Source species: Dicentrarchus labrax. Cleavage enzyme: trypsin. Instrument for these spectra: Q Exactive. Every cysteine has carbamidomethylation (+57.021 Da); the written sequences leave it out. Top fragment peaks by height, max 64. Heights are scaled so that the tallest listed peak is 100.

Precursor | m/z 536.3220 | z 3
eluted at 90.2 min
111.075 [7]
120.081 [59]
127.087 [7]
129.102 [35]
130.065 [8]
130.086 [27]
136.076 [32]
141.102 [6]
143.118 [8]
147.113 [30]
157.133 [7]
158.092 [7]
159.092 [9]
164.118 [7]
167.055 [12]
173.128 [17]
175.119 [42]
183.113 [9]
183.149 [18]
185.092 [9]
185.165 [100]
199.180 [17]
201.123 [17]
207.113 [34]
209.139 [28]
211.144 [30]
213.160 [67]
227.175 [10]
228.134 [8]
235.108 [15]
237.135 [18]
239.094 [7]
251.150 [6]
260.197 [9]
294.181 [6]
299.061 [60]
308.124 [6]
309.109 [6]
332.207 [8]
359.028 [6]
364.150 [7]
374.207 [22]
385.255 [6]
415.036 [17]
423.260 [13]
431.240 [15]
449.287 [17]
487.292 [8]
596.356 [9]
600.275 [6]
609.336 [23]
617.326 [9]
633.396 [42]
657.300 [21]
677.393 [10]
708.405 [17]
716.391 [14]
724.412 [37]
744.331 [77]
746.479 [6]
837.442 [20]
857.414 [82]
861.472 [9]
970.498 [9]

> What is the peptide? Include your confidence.
HVLVFQHIPLYLK (99%)

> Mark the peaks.
m/z 120.08: immonium F
m/z 129.10: y1-H2O
m/z 130.09: y1-NH3
m/z 136.08: immonium Y
m/z 147.11: y1
m/z 209.14: a2
m/z 237.14: b2
m/z 260.20: y2
m/z 332.21: b3-H2O
m/z 374.21: int PLY
m/z 423.26: y3
m/z 431.24: b7 2+
m/z 449.29: b4
m/z 487.29: int IPLY
m/z 596.36: b5
m/z 633.40: y5
m/z 677.39: y11-NH3 2+
m/z 724.41: b6
m/z 746.48: y6
m/z 861.47: b7

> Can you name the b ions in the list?
b2, b4, b5, b6 and b7.

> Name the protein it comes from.
Serine/threonine-protein phosphatase CPPED1 (CPPED1, E6ZGN9), residues 206 to 218.

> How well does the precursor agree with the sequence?
We calculate m/z 536.3204, so the error is +2.9 ppm.

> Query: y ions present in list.
y1, y2, y3, y5 and y6.